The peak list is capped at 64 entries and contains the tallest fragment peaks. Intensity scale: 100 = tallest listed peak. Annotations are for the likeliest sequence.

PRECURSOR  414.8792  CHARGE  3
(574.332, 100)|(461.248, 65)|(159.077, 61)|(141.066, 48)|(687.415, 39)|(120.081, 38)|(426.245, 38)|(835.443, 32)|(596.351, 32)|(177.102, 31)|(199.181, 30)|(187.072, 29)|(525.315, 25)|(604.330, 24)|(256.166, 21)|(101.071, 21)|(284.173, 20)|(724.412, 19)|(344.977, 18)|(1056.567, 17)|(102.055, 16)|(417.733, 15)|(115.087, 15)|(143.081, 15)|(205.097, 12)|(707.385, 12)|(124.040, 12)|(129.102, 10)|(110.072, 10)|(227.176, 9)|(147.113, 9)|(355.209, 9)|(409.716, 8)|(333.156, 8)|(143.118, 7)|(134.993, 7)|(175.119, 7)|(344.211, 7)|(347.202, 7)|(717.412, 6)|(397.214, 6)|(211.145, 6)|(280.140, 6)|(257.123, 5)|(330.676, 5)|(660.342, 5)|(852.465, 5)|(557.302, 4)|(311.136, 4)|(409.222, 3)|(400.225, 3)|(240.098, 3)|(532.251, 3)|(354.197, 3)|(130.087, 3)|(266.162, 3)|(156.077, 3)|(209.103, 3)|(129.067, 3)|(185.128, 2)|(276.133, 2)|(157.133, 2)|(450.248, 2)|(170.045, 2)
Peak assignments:
159.077	a2
120.081	Imm-F
426.245	y4
835.443	y8-17
596.351	y6
187.072	b2
525.315	y5
101.071	Imm-Q
284.173	y2
724.412	y7
1056.567	y10
102.055	Imm-E
707.385	y7-17
129.102	y1-18
110.072	Imm-H
147.113	y1
355.209	y3
333.156	internal GFQ
280.140	internal AAH
852.465	y8
409.222	y4-17
354.197	y7-17(2+)
130.087	y1-17
266.162	y2-18
Peptide: GEGFQQAVAAHK (confidence 99%)
PTMs: none
Calculated monoisotopic mass: 1241.6153 Da
Intensity explained: 43%
Bonds covered: 9 of 11
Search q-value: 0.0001
From protein: Ribose import binding protein RbsB (rbsB, P02925)

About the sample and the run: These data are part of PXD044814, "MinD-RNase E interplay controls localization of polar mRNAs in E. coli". The sample analysed here came from Escherichia coli. The protease used was trypsin. Run on Q Exactive Plus. Fragment m/z values are singly charged equivalents where a charge could be assigned, and as recorded otherwise.